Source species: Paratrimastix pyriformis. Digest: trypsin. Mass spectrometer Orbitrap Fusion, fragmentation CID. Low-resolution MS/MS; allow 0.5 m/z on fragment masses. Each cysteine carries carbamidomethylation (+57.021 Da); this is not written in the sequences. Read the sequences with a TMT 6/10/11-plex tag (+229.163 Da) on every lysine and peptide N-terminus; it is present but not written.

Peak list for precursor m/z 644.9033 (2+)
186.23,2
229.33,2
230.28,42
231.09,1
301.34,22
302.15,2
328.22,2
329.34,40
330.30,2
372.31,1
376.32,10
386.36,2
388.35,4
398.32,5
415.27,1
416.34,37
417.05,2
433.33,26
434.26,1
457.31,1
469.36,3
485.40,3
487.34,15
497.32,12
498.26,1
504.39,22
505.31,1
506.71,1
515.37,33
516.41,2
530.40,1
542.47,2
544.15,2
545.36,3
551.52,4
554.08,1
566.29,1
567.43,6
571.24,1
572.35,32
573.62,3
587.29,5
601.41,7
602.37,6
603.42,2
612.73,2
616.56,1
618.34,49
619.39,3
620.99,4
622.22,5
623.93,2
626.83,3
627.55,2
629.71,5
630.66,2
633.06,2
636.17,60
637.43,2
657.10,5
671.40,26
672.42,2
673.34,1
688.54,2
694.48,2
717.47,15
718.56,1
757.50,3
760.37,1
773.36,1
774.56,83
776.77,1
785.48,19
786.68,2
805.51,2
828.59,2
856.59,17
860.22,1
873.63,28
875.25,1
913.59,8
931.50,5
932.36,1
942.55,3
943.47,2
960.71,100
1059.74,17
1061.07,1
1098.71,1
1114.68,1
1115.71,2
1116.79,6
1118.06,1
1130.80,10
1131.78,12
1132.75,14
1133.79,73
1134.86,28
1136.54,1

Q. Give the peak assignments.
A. 376.32 = y1, 433.33 = y2, 504.39 = y3, 618.34 = y4, 717.47 = y5, 774.56 = y6, 873.63 = y7, 960.71 = y8, 329.34 = b1, 416.34 = b2, 515.37 = b3, 572.35 = b4, 671.40 = b5, 785.48 = b6, 856.59 = b7, 913.59 = b8, 601.41 = y4-17, 942.55 = y8-18, 398.32 = b2-18, 497.32 = b3-18, 301.34 = a1, 388.35 = a2, 828.59 = a7, 487.34 = a3 or y3-17, 636.17 = parent-18^2, 434.26 = y2 isotope, 498.26 = b3-18 isotope, 505.31 = y3 isotope, 516.41 = b3 isotope, 619.39 = y4 isotope, 672.42 = b5 isotope, 718.56 = y5 isotope, 786.68 = b6 isotope, 943.47 = y8-18 isotope

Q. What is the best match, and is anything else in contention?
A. VSVGVNAGK [firm, 99%]

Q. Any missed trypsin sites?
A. No missed sites.

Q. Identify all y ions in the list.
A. y1, y2, y3, y4, y5, y6, y7 and y8.

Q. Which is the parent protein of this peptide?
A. Uncharacterized protein (PAPYR_9182, A0ABQ8U935), residues 736 to 744 (other genes whose proteins hold it: 13).